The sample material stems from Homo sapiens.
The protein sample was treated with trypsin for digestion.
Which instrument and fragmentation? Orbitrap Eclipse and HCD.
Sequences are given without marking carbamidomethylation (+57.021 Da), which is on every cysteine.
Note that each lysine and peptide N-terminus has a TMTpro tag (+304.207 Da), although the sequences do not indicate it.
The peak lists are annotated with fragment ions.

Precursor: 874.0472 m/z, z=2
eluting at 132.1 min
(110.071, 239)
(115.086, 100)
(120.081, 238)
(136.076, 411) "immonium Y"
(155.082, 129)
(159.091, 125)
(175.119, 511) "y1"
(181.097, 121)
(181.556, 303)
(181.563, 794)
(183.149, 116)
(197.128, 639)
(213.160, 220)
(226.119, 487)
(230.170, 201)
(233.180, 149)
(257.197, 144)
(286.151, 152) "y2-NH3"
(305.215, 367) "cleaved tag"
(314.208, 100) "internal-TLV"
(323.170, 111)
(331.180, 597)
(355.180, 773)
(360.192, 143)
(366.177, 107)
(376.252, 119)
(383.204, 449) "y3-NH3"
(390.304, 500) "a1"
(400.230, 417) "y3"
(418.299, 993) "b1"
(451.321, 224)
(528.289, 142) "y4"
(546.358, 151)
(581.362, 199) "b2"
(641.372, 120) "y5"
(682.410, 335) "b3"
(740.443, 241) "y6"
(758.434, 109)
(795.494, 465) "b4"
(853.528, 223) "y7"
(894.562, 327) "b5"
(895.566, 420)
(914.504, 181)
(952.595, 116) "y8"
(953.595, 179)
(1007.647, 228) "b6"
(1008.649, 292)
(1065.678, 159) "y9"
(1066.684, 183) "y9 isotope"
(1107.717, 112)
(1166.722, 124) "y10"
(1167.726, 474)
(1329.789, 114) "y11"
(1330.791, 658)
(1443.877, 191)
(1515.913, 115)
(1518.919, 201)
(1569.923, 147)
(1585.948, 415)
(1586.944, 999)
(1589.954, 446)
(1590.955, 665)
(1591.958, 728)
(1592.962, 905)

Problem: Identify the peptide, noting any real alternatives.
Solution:
1. LYTLVLVLQPQR [0.99]

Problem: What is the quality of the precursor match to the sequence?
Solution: +4.0 ppm, based on a calculated m/z of 874.0437.

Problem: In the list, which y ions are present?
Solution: y1, y3, y4, y5, y6, y7, y8, y9, y10 and y11.

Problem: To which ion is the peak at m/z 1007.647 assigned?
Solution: The signal at m/z 1007.647 is annotated b6: the first 6 residues (LYTLVL), charge 1+.